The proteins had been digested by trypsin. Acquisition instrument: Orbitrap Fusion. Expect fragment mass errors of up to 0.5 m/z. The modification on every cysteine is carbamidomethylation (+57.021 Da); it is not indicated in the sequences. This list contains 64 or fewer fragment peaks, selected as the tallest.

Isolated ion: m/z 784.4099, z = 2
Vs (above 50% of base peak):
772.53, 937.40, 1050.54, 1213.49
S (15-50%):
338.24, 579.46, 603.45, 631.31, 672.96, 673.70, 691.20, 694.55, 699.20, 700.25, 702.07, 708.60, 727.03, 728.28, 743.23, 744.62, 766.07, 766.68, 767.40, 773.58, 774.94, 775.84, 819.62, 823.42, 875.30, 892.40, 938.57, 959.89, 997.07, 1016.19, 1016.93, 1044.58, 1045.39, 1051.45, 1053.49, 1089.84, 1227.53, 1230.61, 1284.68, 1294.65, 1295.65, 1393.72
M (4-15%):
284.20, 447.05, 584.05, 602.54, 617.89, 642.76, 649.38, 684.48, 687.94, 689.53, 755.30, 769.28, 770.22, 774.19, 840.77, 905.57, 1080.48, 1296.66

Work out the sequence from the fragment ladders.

For precursor m/z 784.4099 and charge 2+: neutral mass 1566.805 Da.

y ladder, starting at 19.018 for water plus a proton, read from the C-terminus:
y2 338.24: +319.22 = tentatively R + Y, order unknown
y4 579.46: +241.22 = tentatively K/Q + L/I, order unknown
y5 694.55: +115.09 = D
y6 823.42: +128.87 = E
y7 937.40: +113.98 = N
y8 1050.54: +113.14 = L/I
y9 1213.49: +162.95 = Y
y10 1284.68: +71.19 = A
Mass difference, last y ion to MH+: 283.13 = tentatively P + W, order unknown

b fragments, read from the N-terminus, starting with one proton (1.007):
b ion 284.20: +283.19 = tentatively P + W, order unknown
b ion 631.31: +347.11 = a gap that this step does not resolve
b ion 1230.61: +599.30 = a gap that this step does not resolve
b ion 1393.72: +163.11 = Y
MH+ less water exceeds the last b ion by 156.08, corresponding to R

The steps fix [gap 283.19]AYLNED[gap 241.22]YR, where a mass stands for residues that they leave open. Mass does not tell L from I, so L stands for either.

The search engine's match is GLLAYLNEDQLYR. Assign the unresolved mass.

GLL weighs 283.190, for the gap of 283.19.
QL weighs 241.143, for the gap of 241.22.
Whole peptide: calculated 1566.804 Da, measured 1566.805.

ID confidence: 99%
What each peak is:
mz,ion
284.20,b3
338.24,y2
579.46,y4
603.45,a6
631.31,b6
694.55,y5
775.84,parent-H2O++
823.42,y6
937.40,y7
938.57,y7 13C
1050.54,y8
1051.45,y8 13C
1213.49,y9
1230.61,b11
1284.68,y10
1393.72,b12